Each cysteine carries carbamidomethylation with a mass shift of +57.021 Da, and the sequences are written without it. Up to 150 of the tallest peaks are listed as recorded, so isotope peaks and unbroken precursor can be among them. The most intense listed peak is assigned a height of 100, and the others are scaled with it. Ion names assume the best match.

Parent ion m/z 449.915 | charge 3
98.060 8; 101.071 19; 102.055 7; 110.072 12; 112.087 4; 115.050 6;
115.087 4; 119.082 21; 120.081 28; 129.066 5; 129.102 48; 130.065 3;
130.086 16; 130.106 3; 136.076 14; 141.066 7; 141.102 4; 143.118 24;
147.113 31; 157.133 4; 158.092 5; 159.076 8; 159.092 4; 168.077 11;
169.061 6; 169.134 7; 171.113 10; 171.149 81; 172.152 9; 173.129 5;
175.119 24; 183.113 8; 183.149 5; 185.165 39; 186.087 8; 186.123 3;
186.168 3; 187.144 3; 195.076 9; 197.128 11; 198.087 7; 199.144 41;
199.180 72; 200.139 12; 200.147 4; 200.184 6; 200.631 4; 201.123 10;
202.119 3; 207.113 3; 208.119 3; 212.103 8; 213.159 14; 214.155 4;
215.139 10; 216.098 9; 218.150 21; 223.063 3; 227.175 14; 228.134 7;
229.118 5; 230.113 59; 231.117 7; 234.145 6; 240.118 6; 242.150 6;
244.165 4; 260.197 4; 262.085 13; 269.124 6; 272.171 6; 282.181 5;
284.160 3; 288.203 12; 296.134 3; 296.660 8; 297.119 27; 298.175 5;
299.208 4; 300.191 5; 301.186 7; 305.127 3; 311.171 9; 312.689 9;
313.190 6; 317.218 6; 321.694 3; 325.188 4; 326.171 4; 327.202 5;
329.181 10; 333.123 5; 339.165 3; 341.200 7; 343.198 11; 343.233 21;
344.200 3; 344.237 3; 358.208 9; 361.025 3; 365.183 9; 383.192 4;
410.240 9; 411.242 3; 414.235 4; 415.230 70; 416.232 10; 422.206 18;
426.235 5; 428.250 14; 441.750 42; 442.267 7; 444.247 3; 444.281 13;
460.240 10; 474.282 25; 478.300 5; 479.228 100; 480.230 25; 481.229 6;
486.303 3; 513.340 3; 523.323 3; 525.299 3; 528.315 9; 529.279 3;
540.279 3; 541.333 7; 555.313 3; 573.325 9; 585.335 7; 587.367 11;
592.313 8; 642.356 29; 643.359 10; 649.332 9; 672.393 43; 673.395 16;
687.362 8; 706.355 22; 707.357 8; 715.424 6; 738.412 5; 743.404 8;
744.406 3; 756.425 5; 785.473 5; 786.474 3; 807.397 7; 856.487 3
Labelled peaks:
147.113	y1
218.150	y2
365.183	y3
422.206	y4
479.228	y5
240.118	y5++
592.313	y6
296.660	y6++
649.332	y7
706.355	y8
807.397	y9
199.144	b2
300.191	b3
428.250	b4
541.333	b5
756.425	b8
129.102	y1-H2O
130.086	y1-NH3
200.139	y2-H2O
201.123	y2-NH3
301.186	y3-CH4SO
358.208	y4-CH4SO
415.230	y5-CH4SO
208.119	y5-CH4SO++
528.315	y6-CH4SO
585.335	y7-CH4SO
642.356	y8-CH4SO
743.404	y9-CH4SO
856.487	y10-CH4SO
282.181	b3-H2O
410.240	b4-H2O
523.323	b5-H2O
738.412	b8-H2O
171.149	a2
513.340	a5
198.087	internal TGG-H2O
216.098	internal TGG
228.134	internal GGL
262.085	internal GGM[Oxidation]
311.171	internal VTQ-H2O
325.188	internal TQL-H2O
329.181	internal VTQ
333.123	internal GGM[Oxidation]A
343.198	internal TQL
442.267	internal VTQL
444.247	internal TQLT
101.071	immonium Q
130.106	y1-H2O 13C
172.152	a2 13C
200.147	b2 13C
344.200	internal TQL 13C
411.242	b4-H2O 13C
416.232	y5-CH4SO 13C
480.230	y5 13C
643.359	y8-CH4SO 13C
707.357	y8 13C
744.406	y9-CH4SO 13C
Proposed sequence: VVTQLTGGLGGM[Oxidation]AK
How sure: 99%
Share of listed intensity explained: 47%
Backbone bonds with an ion: 12 of 13
From protein: Dihydrolipoyl dehydrogenase (lpdA, B6ELF5)
Position in protein: 93-106
Residues the ladder does not order: none
Probably mixed in: LIVETPVK, charge 2, m/z 449.78; its peaks: b2 227.175, y3 343.233, y4 444.281, y5 573.325, y6 672.393, y7 785.473

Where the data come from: The sample material stems from Aliivibrio salmonicida LFI1238. Sample conditions: strain: LFI1238; medium: minimal medium with 1% beta-chitin as sole carbon source; time: mid-exponential phase. Digestion protease: trypsin. Mass spectrometer Q Exactive, fragmentation HCD.